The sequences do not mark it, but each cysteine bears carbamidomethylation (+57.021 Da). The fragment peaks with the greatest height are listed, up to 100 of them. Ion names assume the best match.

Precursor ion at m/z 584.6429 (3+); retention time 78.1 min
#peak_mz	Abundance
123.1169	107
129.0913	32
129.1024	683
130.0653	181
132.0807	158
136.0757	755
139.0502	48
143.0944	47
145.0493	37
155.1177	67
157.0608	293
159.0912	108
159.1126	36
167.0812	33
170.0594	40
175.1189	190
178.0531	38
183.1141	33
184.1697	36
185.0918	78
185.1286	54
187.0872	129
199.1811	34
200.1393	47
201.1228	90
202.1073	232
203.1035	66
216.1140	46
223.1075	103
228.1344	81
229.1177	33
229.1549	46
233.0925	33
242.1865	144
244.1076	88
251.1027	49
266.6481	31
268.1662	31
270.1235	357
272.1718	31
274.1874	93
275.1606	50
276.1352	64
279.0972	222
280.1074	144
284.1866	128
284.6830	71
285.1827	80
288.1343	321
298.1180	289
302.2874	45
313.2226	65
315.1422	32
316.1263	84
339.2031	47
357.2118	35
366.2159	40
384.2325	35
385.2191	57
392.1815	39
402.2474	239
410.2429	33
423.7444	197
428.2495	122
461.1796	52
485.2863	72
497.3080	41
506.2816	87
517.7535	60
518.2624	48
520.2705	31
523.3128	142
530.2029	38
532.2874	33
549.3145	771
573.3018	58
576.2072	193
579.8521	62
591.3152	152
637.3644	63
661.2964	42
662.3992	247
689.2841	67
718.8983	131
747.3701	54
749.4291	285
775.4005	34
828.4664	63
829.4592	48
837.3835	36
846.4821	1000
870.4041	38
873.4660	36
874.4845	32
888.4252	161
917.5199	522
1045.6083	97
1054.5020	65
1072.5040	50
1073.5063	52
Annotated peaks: y1 +R 175.1189, y2 +V 274.1874, y3 +Q 402.2474, y4 +F 549.3145, y4++ 275.1606, y5 +I 662.3992, y6 +S 749.4291, y7 +P 846.4821, y7++ 423.7444, y8 +A 917.5199, y9 +K 1045.6083, y9++ 523.3128, y10++ +I 579.8521, y11++ +D 637.3644, y12++ +Y 718.8983, b2 +EW 316.1263, y3-H2O 384.2325, y3-NH3 385.2191, y4-NH3 532.2874, y4-NH3++ 266.6481, y6-H2O++ 366.2159, y7-H2O 828.4664, y7-NH3 829.4592, b2-H2O 298.1180, b3-H2O 461.1796, b4-H2O 576.2072, b7-H2O 888.4252, b9-H2O 1072.5040, a2 288.1343, PS-H2O internal 167.0812, SI-H2O internal 183.1141, PS internal 185.0918, KA internal 200.1393, SI internal 201.1228, QV internal 228.1344, DI internal 229.1177, IK internal 242.1865, YD-CO internal 251.1027, FQ internal 276.1352, YD internal 279.0972, IKA internal 313.2226, DIK internal 357.2118, YDI internal 392.1815, DIKA internal 428.2495, PSIFQ internal 573.3018, Y immonium 136.0757, W immonium 159.0912, b9-H2O iso1 1073.5063
Best candidate: EWYDIKAPSIFQVR, probability 99%
PTMs: none
Formula: C83H122N20O22
Theoretical neutral mass: 1750.9043 Da
Matched intensity: 63%
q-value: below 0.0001
Protein match: Small ribosomal subunit protein eS1 (Esi_0144_0039, D7FKH7)
Position in protein: 27-40
Precursor neutral mass: 1750.907 Da
Stretches of unproven order: E1-W2

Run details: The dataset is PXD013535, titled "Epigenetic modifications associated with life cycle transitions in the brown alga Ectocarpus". Organism(s): Ectocarpus siliculosus. Sample details: strain: Ec32; material: histones from isolated nuclei; extract: acid-extracted histones, SDS-PAGE gel band, protease digest. Proteins were cut into peptides with trypsin. Setup: Q Exactive HF-X, HCD.